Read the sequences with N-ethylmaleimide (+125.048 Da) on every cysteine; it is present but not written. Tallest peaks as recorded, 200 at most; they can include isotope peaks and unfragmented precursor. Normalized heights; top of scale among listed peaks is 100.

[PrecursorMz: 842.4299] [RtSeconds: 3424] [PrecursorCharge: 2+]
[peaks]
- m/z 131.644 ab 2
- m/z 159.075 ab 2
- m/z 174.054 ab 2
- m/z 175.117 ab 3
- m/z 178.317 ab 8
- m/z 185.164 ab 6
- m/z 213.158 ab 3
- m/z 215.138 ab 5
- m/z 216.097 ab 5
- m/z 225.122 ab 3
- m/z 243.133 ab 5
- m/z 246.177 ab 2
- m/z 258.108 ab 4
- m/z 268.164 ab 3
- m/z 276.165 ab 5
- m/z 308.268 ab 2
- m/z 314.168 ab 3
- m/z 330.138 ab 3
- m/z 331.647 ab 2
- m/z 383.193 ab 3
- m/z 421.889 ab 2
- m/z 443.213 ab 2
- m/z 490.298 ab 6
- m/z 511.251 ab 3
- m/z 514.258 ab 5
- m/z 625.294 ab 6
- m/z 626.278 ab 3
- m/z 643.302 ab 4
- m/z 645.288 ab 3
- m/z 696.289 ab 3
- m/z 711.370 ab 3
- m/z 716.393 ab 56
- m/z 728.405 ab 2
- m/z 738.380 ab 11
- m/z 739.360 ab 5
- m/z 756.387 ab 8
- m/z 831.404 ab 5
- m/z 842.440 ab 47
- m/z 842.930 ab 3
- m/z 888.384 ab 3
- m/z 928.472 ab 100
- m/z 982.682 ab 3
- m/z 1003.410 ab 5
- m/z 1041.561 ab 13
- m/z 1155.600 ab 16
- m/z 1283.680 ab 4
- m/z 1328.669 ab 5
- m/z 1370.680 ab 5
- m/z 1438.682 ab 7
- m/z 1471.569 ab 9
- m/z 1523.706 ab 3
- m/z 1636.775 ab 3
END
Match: ELASQNLPDPETITR (near certain)
Theoretical neutral mass: 1682.8475 Da | Mass error: -1.4 ppm | Share of listed intensity explained: 64% | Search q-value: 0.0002 | Stretches of unproven order: E1-L2, S4-Q5, P8-D9, P10-E11, T12-I13
Explained peaks: 159.075 is AS internal; 175.117 is y1; 215.138 is a2; 216.097 is SQ internal; 225.122 is b2-18; 243.133 is b2; 276.165 is y2; 314.168 is b3; 330.138 is SQN internal; 383.193 is b4-18; 490.298 is y4; 511.251 is b5-18; 625.294 is b6-18; 626.278 is b6-17; 643.302 is b6; 716.393 is y6; 738.380 is b7-18; 739.360 is b7-17; 756.387 is b7; 928.472 is y8; 1041.561 is y9; 1155.600 is y10; 1370.680 is y12

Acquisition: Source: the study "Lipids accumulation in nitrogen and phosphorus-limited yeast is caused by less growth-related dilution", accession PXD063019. Species listed for the study: Yarrowia lipolytica and Rhodotorula toruloides. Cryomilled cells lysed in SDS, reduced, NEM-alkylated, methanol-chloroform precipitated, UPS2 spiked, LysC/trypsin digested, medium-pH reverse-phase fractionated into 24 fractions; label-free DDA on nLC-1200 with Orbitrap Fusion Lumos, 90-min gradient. Sample conditions: strain: IFO0880; material: cells; method: label-free data-dependent acquisition, Orbitrap Fusion Lumos. The peptides come from proteins digested with trypsin. These are HCD spectra.